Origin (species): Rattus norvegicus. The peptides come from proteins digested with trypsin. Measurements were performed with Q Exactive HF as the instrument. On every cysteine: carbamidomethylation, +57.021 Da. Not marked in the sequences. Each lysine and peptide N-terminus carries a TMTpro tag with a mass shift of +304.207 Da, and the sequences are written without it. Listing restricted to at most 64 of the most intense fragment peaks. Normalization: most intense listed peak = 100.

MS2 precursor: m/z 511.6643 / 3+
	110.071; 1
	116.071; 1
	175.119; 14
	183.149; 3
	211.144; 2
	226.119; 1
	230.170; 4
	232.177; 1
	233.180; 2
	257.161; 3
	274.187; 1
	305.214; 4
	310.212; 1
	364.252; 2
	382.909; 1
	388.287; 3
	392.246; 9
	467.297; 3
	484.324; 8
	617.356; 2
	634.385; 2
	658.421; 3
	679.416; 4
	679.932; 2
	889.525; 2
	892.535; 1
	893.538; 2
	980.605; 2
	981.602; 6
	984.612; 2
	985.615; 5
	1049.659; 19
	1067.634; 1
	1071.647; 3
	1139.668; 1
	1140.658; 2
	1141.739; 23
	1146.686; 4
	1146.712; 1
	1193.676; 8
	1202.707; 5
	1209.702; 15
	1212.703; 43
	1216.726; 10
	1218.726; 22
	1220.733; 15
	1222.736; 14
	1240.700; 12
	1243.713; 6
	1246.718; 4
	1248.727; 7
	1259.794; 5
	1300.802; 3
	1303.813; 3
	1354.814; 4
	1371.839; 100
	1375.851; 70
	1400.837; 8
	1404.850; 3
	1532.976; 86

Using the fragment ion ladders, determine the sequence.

The precursor sits at m/z 511.6643 with charge 3+, so the neutral mass is 1531.971 Da.

Reading the y ions from the C-terminus, with water plus a proton (19.018) as the start:
y1 175.119: +156.101 = R
y2 274.187: +99.068 = V
y4 484.324: +210.137 = a mass that would fit L/I + P
y? 1141.739: +657.415 = an open gap
Delta mass, final y ion to intact peptide (MH+): 391.24 = S with the terminal +304.21

The b series goes from the N-terminus, and its starting value is a proton (1.007):
b1 392.246: +391.239 = S with the terminal +304.21
b3 617.356: +225.110 = a mass that would fit P + Q
b4 1049.659: +432.303 = K(+304.21)
b5 1146.712: +97.053 = P
b6 1259.794: +113.082 = L/I
From the end of the b ladder to the whole peptide (MH+, less water): 255.17 = a mass that would fit R + V

Sequence with mass gaps: S<225.110>KPLVR. Each L may be isoleucine.

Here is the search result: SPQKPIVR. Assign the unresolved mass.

225.110 = PQ (calculated 225.111)
Calculated mass 1531.970 Da; observed 1531.971 Da.

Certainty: confident
Peak annotations: 175.119 (y1); 257.161 (y2-NH3); 274.187 (y2); 305.214 (tag ion); 364.252 (a1); 392.246 (b1); 467.297 (y4-NH3); 484.324 (y4); 617.356 (b3); 679.932 (b7++); 1049.659 (b4); 1141.739 (y7); 1146.712 (b5); 1259.794 (b6); 1532.976 (precursor)